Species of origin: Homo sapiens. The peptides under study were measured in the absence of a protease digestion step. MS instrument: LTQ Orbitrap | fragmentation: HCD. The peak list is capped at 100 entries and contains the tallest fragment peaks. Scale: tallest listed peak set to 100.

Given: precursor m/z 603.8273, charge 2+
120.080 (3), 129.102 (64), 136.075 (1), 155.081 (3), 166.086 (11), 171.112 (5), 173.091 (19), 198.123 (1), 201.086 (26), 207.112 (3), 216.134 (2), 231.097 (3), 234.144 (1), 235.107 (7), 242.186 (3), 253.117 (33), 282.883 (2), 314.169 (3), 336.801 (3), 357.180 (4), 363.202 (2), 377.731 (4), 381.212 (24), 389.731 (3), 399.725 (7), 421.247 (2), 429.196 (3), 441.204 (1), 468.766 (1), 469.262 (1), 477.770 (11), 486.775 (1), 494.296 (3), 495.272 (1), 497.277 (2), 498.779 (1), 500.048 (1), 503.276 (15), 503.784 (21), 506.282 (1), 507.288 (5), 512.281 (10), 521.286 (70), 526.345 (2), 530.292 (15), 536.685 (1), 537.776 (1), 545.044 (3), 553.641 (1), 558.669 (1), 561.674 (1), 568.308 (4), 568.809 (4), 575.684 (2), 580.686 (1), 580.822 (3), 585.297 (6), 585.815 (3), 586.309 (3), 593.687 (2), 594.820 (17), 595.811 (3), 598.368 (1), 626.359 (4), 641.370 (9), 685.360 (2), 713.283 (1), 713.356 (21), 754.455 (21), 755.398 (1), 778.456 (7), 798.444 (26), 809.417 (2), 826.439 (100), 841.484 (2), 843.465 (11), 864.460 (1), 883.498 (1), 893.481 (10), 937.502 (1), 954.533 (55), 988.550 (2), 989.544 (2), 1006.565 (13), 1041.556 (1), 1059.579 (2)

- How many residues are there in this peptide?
  Number of residues: 10.

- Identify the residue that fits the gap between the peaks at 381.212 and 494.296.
  A gap of 113.084 fits leucine or isoleucine (L/I), residue mass 113.084.

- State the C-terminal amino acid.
  That is phenylalanine (F).

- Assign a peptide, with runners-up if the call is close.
  AELDRQIKSF (99%)

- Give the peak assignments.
  F immonium 120.080, y1 166.086, a2 173.091, int KS-H2O 198.123, b2 201.086, int KS 216.134, y2-H2O 235.107, int IK 242.186, y2 253.117, b3 314.169, b6 2+ 357.180, y3-H2O 363.202, y3 381.212, y6 2+ 389.731, b4 429.196, b8-H2O 2+ 468.766, b8-NH3 2+ 469.262, b8 2+ 477.770, y4 494.296, y8-NH3 2+ 495.272, y8 2+ 503.784, b9-H2O 2+ 512.281, b9 2+ 521.286, int RQIK 526.345, y9 2+ 568.308, y9 2+ 13C 568.809, b5 585.297, precursor-H2O 2+ 594.820, a6 685.360, b6 713.356, y6 778.456, a7 798.444, b7-NH3 809.417, b7 826.439, y7 893.481, b8-NH3 937.502, b8 954.533, y8-H2O 988.550, y8-NH3 989.544, y8 1006.565, b9 1041.556

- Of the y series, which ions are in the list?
  y1, y2, y3, y4, y6, y7, y8 and y9.

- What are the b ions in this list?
  b2, b3, b4, b5, b6, b7, b8 and b9.